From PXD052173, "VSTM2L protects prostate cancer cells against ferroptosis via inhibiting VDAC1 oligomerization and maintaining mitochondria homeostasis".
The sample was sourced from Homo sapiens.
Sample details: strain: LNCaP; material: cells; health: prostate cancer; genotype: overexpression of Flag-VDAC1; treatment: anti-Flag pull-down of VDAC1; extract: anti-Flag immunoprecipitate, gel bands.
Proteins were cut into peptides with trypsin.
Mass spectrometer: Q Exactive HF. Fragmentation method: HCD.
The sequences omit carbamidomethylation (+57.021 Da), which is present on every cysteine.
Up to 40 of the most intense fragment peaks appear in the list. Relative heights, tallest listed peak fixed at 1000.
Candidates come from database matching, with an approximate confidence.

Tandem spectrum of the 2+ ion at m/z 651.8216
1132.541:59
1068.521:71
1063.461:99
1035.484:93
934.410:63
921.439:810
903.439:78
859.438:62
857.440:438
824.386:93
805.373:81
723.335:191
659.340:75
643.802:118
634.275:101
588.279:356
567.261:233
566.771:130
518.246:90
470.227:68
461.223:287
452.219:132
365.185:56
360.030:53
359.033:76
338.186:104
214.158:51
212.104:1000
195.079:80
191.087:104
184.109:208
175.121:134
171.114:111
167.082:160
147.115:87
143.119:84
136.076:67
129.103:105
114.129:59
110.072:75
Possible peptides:
1. VAPNPTGVDSAM[Oxidation]K: 0.99
Modifications: oxidation on M12 | Monoisotopic mass: 1301.6286 Da | Protein: Epidermal growth factor-like protein 7 (EGFL7, Q9UHF1) | Location: 185-197 | Precursor neutral mass: 1301.629 Da
Assigned peaks:
1132.541:59 = y11+
1068.521:71 = unassigned
1063.461:99 = unassigned
1035.484:93 = y10+
934.410:63 = unassigned
921.439:810 = y9+
903.439:78 = y9-H2O+
859.438:62 = unassigned
857.440:438 = y9-CH4SO+
824.386:93 = y8+
805.373:81 = unassigned
723.335:191 = y7+
659.340:75 = y7-CH4SO+
643.802:118 = unassigned
634.275:101 = unassigned
588.279:356 = unassigned
567.261:233 = unassigned
566.771:130 = y11++
518.246:90 = y10++
470.227:68 = internal PTGVD
461.223:287 = y9++
452.219:132 = y4+
365.185:56 = y3+
360.030:53 = unassigned
359.033:76 = unassigned
338.186:104 = unassigned
214.158:51 = unassigned
212.104:1000 = unassigned
195.079:80 = unassigned
191.087:104 = unassigned
184.109:208 = unassigned
175.121:134 = unassigned
171.114:111 = b2+
167.082:160 = unassigned
147.115:87 = y1+
143.119:84 = a2+
136.076:67 = unassigned
129.103:105 = y1-H2O+
114.129:59 = unassigned
110.072:75 = unassigned